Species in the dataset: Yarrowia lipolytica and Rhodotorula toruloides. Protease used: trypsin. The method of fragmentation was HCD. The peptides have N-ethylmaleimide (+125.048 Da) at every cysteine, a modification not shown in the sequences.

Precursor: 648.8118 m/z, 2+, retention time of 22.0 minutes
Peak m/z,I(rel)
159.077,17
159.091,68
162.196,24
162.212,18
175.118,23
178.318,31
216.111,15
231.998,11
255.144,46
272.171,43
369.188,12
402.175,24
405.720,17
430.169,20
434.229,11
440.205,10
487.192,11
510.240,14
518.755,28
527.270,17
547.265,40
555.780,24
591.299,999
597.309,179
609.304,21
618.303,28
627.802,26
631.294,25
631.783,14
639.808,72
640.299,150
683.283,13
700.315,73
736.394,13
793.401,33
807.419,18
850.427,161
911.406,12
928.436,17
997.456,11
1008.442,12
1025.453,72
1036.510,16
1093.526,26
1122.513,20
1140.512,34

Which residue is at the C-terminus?
It is arginine (R).

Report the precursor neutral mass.
1295.609 Da, the result of (m/z minus 1.00728) times 2.

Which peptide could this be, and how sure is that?
1) DAGWGGRPGGNPR: 99%

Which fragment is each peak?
[(159.08, "a2"), (159.09, "immonium W"), (175.12, "y1"), (255.14, "y2-17"), (272.17, "y2"), (369.19, "y3-17"), (402.18, "a4"), (405.72, "y8^2"), (430.17, "b4"), (434.23, "y9^2"), (487.19, "b5"), (518.76, "y10-17^2"), (527.27, "y10^2"), (547.27, "y11-17^2"), (555.78, "y11^2"), (591.30, "y12^2"), (597.31, "y6"), (639.81, "precursor-18^2"), (640.30, "precursor-17^2"), (683.28, "b7-17"), (700.32, "b7"), (793.40, "y8-17"), (850.43, "y9-17"), (911.41, "b10"), (997.46, "a11"), (1025.45, "b11"), (1036.51, "y10-17"), (1093.53, "y11-17"), (1122.51, "b12")]

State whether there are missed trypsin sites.
No missed cleavages.